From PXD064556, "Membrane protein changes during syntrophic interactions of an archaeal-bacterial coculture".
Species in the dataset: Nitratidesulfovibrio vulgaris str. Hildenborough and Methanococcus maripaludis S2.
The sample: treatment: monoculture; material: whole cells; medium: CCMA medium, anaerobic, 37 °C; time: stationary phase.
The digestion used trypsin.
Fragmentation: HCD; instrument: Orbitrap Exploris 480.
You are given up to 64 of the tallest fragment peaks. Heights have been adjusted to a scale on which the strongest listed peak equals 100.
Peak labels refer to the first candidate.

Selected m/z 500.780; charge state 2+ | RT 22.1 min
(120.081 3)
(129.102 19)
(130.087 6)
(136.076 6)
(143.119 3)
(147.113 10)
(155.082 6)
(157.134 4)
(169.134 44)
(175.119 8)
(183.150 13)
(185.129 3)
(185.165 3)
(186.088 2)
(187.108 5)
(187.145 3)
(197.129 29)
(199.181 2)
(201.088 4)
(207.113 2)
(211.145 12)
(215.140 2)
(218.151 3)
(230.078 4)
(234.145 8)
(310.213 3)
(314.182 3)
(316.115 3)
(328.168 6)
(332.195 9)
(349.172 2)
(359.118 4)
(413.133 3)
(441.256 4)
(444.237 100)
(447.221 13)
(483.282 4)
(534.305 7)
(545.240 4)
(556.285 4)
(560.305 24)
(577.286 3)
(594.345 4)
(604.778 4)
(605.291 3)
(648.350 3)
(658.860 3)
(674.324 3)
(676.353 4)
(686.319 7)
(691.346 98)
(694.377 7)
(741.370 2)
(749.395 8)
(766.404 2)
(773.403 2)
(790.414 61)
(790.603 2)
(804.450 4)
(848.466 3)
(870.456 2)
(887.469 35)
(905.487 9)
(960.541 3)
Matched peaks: 147.113 [y(1) +K]; 218.151 [y(2) +A]; 332.195 [y(3) +N]; 447.221 [y(4) +D]; 560.305 [y(5) +L]; 691.346 [y(6) +M]; 790.414 [y(7) +V]; 887.469 [y(8) +P]; 444.237 [y(8)++]; 211.145 [b(2) +IP]; 310.213 [b(3) +V]; 441.256 [b(4) +M]; 129.102 [y(1)-H2O]; 130.087 [y(1)-NH3]; 314.182 [y(3)-H2O]; 674.324 [y(6)-NH3]; 183.150 [a(2)]; 169.134 [internal PV-CO]; 186.088 [internal NA]; 197.129 [internal PV]; 230.078 [internal DN]; 328.168 [internal PVM]; 556.285 [internal PVMLD]
Possible peptides:
- IPVMLDNAK	0.99
Explained intensity: 75% | Protein match: A-type ATP synthase subunit I (atpI, Q6LYF2) | Residues: 348-356 | Species: Methanococcus maripaludis
Likely interfering peptide: IAELNGVKVIDDSK, 3+, precursor 500.95. Ions: 185.129 [b(2)]; 234.145 [y(2)]; 349.172 [y(3)]; 577.286 [y(5)]; 676.353 [y(6)]; 804.450 [y(7)]; 960.541 [y(9)]